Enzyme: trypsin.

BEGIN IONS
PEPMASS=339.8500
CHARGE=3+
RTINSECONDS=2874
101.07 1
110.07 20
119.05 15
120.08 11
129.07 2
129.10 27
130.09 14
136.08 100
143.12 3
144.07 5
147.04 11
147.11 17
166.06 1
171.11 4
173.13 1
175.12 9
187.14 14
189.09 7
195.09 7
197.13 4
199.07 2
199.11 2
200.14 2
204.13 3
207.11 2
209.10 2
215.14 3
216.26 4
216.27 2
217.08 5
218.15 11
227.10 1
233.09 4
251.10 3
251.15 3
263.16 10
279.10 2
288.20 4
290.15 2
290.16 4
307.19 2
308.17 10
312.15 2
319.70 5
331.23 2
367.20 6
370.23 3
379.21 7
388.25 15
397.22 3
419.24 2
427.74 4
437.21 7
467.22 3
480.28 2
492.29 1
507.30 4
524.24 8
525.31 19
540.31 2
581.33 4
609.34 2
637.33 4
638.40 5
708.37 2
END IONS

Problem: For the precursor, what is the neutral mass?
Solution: Neutral mass: 1016.528 Da; formula: (m/z − 1.00728) × 3.

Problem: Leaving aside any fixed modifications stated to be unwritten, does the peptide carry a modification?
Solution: No, nothing to report.

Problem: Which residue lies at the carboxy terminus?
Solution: Lysine [K].

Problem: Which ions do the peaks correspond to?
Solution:
| m/z | ion |
|---|---|
| 147.11 | y1 |
| 218.15 | y2 |
| 331.23 | y3 |
| 388.25 | y4 |
| 525.31 | y5 |
| 263.16 | y5 2+ |
| 638.40 | y6 |
| 319.70 | y6 2+ |
| 370.23 | y7 2+ |
| 427.74 | y8 2+ |
| 279.10 | b2 |
| 129.10 | y1-H2O |
| 130.09 | y1-NH3 |
| 200.14 | y2-H2O |
| 251.10 | a2 |
| 143.12 | int(GI-CO) |
| 171.11 | int(GI) |
| 187.14 | int(TI-CO) |
| 189.09 | int(DT-CO) |
| 195.09 | int(HG) |
| 197.13 | int(TI-H2O) |
| 199.07 | int(DT-H2O) |
| 215.14 | int(TI) |
| 217.08 | int(DT) |
| 251.15 | int(IH) |
| 308.17 | int(IHG) |
| 379.21 | int(HGIA) |
| 467.22 | int(DTIH) |
| 110.07 | immonium H |
| 136.08 | immonium Y |

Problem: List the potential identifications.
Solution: YDTIHGIAK 99%

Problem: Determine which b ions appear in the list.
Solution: b2.

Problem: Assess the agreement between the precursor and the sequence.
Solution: -0.9 ppm, based on a calculated m/z of 339.8503.

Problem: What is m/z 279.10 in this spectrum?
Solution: The ion b2 accounts for m/z 279.10: the first 2 residues (YD), charge 1+.